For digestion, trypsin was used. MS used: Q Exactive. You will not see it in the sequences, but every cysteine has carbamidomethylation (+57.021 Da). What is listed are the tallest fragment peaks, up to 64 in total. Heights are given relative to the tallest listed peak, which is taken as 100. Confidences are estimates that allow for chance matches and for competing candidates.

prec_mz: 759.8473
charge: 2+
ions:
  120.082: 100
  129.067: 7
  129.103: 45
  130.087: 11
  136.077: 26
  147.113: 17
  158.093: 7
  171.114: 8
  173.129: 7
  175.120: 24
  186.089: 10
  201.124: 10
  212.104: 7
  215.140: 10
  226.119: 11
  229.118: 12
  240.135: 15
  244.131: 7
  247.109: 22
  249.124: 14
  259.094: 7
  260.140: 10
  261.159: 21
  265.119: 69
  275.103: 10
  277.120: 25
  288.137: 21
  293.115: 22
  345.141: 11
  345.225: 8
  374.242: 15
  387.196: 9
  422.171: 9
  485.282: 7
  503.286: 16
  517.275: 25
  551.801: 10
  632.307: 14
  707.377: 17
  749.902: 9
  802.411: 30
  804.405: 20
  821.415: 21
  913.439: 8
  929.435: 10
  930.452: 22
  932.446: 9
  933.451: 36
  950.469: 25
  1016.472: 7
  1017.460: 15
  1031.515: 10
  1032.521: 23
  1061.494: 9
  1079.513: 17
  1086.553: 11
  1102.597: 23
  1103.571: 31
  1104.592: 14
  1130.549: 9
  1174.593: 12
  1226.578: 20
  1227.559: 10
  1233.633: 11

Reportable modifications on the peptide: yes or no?
Negative.

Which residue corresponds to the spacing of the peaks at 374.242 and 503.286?
Gap 129.044: glutamate (E), residue mass 129.043.

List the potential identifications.
EYFEENGFELNK
Reliability: 99%

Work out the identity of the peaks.
147.113 y_1; 261.159 y_2; 374.242 y_3; 503.286 y_4; 707.377 y_6; 821.415 y_7; 950.469 y_8; 1079.513 y_9; 1226.578 y_10; 293.115 b_2; 129.103 y_1-H2O; 130.087 y_1-NH3; 244.131 y_2-NH3; 485.282 y_4-H2O; 804.405 y_7-NH3; 932.446 y_8-H2O; 933.451 y_8-NH3; 1061.494 y_9-H2O; 275.103 b_2-H2O; 422.171 b_3-H2O; 265.119 a_2; 120.082 immonium F; 136.077 immonium Y